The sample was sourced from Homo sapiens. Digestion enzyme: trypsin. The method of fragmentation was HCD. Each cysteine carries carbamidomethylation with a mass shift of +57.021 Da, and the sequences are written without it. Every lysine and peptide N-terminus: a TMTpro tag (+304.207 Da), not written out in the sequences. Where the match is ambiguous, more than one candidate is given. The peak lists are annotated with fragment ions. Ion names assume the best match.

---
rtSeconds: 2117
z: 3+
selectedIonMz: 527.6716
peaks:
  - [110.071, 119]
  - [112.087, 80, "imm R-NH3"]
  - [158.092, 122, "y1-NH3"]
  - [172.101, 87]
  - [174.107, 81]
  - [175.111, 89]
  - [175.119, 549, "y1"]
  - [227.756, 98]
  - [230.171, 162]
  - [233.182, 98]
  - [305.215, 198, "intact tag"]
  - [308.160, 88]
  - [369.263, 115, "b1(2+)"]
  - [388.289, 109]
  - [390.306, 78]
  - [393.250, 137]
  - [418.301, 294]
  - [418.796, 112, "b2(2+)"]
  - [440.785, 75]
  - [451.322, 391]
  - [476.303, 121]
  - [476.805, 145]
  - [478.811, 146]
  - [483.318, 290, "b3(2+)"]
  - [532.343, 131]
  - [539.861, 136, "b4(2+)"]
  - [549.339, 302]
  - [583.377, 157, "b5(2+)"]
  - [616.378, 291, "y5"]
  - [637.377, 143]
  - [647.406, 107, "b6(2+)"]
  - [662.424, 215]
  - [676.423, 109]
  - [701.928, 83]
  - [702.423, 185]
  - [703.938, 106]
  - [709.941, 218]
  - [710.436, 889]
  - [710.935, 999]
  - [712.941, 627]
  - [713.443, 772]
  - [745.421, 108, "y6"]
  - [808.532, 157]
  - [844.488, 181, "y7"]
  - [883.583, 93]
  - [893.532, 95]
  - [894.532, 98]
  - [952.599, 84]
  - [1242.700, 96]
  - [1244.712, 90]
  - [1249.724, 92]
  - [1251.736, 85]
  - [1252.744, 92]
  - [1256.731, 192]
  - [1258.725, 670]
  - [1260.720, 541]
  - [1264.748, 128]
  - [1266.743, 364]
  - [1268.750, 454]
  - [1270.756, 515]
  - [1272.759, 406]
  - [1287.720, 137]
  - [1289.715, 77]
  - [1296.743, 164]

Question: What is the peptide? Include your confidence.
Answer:
1) KVELSQLR [confident]

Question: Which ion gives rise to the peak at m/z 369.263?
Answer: The ion observed at m/z 369.263 is b1(2+). It represents the first residue (K), charge 2+.

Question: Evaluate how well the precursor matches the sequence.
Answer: Computed m/z 527.6708, giving +1.5 ppm error.